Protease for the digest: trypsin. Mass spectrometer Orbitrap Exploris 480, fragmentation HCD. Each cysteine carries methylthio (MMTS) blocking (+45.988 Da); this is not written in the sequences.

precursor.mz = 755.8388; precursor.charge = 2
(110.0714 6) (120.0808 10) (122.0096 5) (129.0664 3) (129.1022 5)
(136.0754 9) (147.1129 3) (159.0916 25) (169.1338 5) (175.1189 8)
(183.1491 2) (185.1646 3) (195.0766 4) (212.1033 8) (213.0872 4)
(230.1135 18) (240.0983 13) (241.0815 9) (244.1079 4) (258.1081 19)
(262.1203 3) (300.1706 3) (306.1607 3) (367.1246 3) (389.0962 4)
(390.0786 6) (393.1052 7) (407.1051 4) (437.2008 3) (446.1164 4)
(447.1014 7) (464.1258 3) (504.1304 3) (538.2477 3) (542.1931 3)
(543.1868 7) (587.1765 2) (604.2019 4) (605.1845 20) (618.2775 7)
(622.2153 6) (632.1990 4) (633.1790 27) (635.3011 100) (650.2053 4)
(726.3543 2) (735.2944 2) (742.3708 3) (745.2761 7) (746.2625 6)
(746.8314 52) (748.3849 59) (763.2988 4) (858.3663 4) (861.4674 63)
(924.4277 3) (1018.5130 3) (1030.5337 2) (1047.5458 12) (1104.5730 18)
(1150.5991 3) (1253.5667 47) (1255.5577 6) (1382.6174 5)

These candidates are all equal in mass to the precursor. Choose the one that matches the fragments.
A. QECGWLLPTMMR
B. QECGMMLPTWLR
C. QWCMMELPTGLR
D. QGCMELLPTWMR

Choice A (QECGWLLPTMMR). b and y ions matched: 16 for A, 8 for B, 3 for C and 3 for D.

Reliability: near certain, 99%
Matched peaks: 175.12 is y1, 306.16 is y2, 437.20 is y3, 538.25 is y4, 635.30 is y5, 748.38 is y6, 861.47 is y7, 1047.55 is y8, 1104.57 is y9, 1253.57 is y10, 1382.62 is y11, 258.11 is b2, 407.11 is b3, 464.13 is b4, 650.21 is b5, 763.30 is b6, 618.28 is y5-NH3, 240.10 is b2-H2O, 241.08 is b2-NH3, 389.10 is b3-H2O, 390.08 is b3-NH3, 446.12 is b4-H2O, 447.10 is b4-NH3, 632.20 is b5-H2O, 633.18 is b5-NH3, 745.28 is b6-H2O, 746.26 is b6-NH3, 858.37 is b7-H2O, 230.11 is a2, 622.22 is a5, 735.29 is a6, 746.83 is parent-H2O++, 244.11 is GW internal, 300.17 is WL internal, 393.11 is CGW internal, 159.09 is imm W